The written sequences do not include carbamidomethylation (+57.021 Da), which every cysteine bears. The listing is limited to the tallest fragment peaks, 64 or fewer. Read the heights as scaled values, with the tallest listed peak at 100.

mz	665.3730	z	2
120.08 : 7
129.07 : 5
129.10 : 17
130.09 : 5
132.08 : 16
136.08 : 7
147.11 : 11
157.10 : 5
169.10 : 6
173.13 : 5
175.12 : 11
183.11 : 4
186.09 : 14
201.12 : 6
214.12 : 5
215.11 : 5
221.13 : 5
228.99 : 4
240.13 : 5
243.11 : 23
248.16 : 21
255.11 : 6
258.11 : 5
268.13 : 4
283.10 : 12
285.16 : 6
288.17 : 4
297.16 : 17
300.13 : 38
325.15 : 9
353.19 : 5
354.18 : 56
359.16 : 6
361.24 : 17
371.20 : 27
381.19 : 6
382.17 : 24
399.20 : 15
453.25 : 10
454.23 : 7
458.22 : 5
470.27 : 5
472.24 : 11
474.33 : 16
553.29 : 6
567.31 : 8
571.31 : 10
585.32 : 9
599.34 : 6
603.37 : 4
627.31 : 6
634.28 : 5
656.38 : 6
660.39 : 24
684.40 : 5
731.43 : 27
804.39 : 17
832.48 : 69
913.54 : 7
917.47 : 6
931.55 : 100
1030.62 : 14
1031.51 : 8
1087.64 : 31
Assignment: GGQGVVTAGELLTK (99%)
Chemical formula: C57H100N16O20; Precursor mass error: +1.1 ppm; Matched intensity: 65%; Backbone bonds with an ion: 11 of 13; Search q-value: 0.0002; Neutral mass: 1328.731 Da
Identified fragments:
120.08 : 7 (?)
129.07 : 5 (AG internal)
129.10 : 17 (y1-H2O)
130.09 : 5 (y1-NH3)
132.08 : 16 (?)
136.08 : 7 (?)
147.11 : 11 (y1)
157.10 : 5 (GV internal)
169.10 : 6 (?)
173.13 : 5 (?)
175.12 : 11 (?)
183.11 : 4 (?)
186.09 : 14 (GQ internal)
201.12 : 6 (?)
214.12 : 5 (?)
215.11 : 5 (a3)
221.13 : 5 (?)
228.99 : 4 (?)
240.13 : 5 (?)
243.11 : 23 (b3)
248.16 : 21 (y2)
255.11 : 6 (?)
258.11 : 5 (AGE internal)
268.13 : 4 (?)
283.10 : 12 (b4-NH3)
285.16 : 6 (QGV internal)
288.17 : 4 (?)
297.16 : 17 (?)
300.13 : 38 (b4)
325.15 : 9 (?)
353.19 : 5 (?)
354.18 : 56 (?)
359.16 : 6 (TAGE internal)
361.24 : 17 (y3)
371.20 : 27 (a5)
381.19 : 6 (b5-H2O)
382.17 : 24 (b5-NH3)
399.20 : 15 (b5)
453.25 : 10 (?)
454.23 : 7 (?)
458.22 : 5 (?)
470.27 : 5 (?)
472.24 : 11 (?)
474.33 : 16 (y4)
553.29 : 6 (?)
567.31 : 8 (?)
571.31 : 10 (?)
585.32 : 9 (?)
599.34 : 6 (y12-H2O++)
603.37 : 4 (y5)
627.31 : 6 (?)
634.28 : 5 (?)
656.38 : 6 (?)
660.39 : 24 (y6)
684.40 : 5 (?)
731.43 : 27 (y7)
804.39 : 17 (?)
832.48 : 69 (y8)
913.54 : 7 (y9-H2O)
917.47 : 6 (?)
931.55 : 100 (y9)
1030.62 : 14 (y10)
1031.51 : 8 (?)
1087.64 : 31 (y11)
Apparently also in the isolation window: VTVNIGLGESGER (2+, m/z 665.85): y1 = 175.12, b2 = 201.12, y6 = 634.28, y8 = 804.39, y9 = 917.47, y10 = 1031.51

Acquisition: Sample conditions: organism: Metallosphaera javensis; material: whole cells; treatment: none (host monoculture). For digestion, trypsin was used. Spectra were acquired by HCD fragmentation; the instrument was Orbitrap Exploris 480.